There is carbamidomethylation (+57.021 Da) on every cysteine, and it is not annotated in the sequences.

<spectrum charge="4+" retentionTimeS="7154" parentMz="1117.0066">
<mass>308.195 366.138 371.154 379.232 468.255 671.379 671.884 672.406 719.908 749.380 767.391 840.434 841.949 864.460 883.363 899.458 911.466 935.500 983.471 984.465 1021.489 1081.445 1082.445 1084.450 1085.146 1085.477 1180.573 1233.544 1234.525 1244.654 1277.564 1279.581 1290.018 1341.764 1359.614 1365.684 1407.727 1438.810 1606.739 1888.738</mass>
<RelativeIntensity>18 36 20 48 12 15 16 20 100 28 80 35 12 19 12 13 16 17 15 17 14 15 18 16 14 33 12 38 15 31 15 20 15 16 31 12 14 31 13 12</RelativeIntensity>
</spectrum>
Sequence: TASEPPLAPPVSEEEDEEEEEEEDDN[Deamidated]EPPPVIAPRPEHTK
Estimated confidence: 85%
Not ruled out: none found
Modifications: deamidation on N26 | Theoretical neutral mass: 4463.9776 Da | Matched intensity: 59% | Bonds covered: 10 of 39 | Order taken from the database: T1-E4, P5-A8, P10-E18, E23-D24, N26-E27, P29-I32, A33-K40
Identified fragments: 935.500 = y(8), 468.255 = y(8)++, 1341.764 = y(12), 671.379 = y(12)++, 1438.810 = y(13), 719.908 = y(13)++, 841.949 = y(15)++, 899.458 = y(16)++, 1021.489 = y(18)++, 1279.581 = y(22)++, 1233.544 = y(32)+++, 1359.614 = y(36)+++, 767.391 = b(8), 864.460 = b(9), 371.154 = b(4)-H2O, 749.380 = b(8)-H2O, 308.195 = int. PPL, 379.232 = int. PPLA, 671.884 = y(12)++ isotope

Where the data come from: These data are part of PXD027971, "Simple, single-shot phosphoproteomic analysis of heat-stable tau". The study covers Macaca mulatta and Rattus norvegicus. Conditions of this sample: material: dorsolateral prefrontal cortex; time: 19.5 years of age; age group: aged, low tau phosphorylation; extract: heat-stable fraction, TiO2 phosphopeptide enrichment. The digesting enzyme was trypsin. Instrument | Q Exactive.